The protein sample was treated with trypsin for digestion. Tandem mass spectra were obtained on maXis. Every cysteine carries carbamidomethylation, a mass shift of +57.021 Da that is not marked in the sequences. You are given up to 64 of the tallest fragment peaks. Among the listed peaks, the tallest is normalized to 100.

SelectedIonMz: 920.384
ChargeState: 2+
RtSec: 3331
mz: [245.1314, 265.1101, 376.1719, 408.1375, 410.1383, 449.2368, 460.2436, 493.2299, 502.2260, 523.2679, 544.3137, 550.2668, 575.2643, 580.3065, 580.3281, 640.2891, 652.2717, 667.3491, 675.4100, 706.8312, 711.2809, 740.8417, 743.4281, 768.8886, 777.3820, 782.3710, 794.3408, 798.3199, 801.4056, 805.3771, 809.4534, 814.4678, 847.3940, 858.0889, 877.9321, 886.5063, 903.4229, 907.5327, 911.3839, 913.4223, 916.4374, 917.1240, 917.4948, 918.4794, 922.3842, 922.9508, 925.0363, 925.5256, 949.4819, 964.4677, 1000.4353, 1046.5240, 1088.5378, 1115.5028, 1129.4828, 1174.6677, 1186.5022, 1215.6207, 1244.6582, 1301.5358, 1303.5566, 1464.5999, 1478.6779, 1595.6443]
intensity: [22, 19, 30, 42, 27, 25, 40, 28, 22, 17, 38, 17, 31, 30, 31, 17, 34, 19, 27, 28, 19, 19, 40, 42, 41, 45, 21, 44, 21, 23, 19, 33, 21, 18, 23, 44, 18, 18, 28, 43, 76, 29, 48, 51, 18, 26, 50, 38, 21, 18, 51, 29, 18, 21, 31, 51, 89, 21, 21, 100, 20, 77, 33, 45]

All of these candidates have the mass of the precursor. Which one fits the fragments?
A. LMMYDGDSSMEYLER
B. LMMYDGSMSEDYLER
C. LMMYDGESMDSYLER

Best fit: C

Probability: 99%
Peak labels:
y11	1301.54
y10	1186.50
y12	1464.60
y8	1000.44
y13	1595.64
y6	782.37
y13++	798.32
y7	913.42
y9	1129.48
b3	376.17
y4	580.31
internal-SYLE	493.23
p-H2O++	911.38
internal-MYD	410.14
b2	245.13
y5	667.35
b6	711.28